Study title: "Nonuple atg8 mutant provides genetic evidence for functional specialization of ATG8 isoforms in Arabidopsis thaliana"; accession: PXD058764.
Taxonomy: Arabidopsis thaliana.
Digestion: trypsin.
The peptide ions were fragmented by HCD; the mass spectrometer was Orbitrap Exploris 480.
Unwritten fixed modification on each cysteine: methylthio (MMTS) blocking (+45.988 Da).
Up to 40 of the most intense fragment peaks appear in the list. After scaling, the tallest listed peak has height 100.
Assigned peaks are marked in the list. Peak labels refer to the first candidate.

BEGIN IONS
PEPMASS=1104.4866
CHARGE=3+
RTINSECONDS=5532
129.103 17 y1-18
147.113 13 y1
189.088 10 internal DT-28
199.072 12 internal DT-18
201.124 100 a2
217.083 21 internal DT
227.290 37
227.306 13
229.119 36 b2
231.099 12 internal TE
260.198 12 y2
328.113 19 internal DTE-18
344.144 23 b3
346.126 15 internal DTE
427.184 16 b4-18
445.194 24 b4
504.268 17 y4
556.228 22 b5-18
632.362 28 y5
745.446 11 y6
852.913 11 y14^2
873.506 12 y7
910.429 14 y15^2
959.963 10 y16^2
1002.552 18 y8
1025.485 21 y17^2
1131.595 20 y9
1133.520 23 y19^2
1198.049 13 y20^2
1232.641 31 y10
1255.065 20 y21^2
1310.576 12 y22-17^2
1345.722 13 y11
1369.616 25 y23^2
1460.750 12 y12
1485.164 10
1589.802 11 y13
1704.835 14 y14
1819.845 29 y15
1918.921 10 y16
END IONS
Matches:
#1 DIDTETQNESEMVDDEDLTEEQIKDEIK (99%)
Molecular formula: C134H215N33O62S; Precursor mass error: -0.8 ppm; Explained intensity: 92%; Backbone bonds with an ion: 23 of 27; Neutral mass: 3310.438 Da